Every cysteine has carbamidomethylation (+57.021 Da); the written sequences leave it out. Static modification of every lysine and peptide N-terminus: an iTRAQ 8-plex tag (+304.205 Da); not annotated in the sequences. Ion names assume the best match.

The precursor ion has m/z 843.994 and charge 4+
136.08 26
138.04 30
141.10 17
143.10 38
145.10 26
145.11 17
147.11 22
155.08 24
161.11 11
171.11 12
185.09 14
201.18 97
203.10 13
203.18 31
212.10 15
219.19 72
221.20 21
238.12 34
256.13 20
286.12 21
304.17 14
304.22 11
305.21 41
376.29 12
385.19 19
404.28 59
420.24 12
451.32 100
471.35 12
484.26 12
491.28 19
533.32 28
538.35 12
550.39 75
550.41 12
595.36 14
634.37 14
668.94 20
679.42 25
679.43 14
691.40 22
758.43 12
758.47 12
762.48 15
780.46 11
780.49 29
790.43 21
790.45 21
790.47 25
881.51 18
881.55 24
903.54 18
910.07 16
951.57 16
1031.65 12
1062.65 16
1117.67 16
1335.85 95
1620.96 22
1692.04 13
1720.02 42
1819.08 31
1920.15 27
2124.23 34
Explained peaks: 451.32 -> y1, 550.39 -> y2, 679.43 -> y3, 780.49 -> y4, 881.51 -> y5, 404.28 -> b1, 533.32 -> b2, 634.37 -> b3, 691.40 -> b4, 790.47 -> b5, 903.54 -> b6, 1335.85 -> b7, 1620.96 -> b10, 1720.02 -> b11, 1819.08 -> b12, 1920.15 -> b13, 2124.23 -> b15, 951.57 -> b13-H2O++, 376.29 -> a1, 155.08 -> int. PG, 171.11 -> int. GL, 238.12 -> int. GPT-H2O, 256.13 -> int. GPT, 286.12 -> int. PGM, 385.19 -> int. PGMV, 305.21 -> cleaved tag
Putative peptide: VETGVLKPGMVVTFGPTGLTTEVK
Match confidence: secure
Not ruled out: none found
Theoretical neutral mass: 3371.9506 Da
Matched intensity: 51%
Backbone bonds with an ion: 17 of 23
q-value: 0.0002
Measured neutral mass: 3371.947 Da

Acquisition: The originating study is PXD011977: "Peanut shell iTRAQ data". The biological source of the sample is Arachis hypogaea. Experimental condition: run type: fraction series; material: shell; extract: high-pH reversed-phase peptide fraction; itraq channels: mixed treatment conditions. The protease here was trypsin. The peptides were measured on TripleTOF 5600.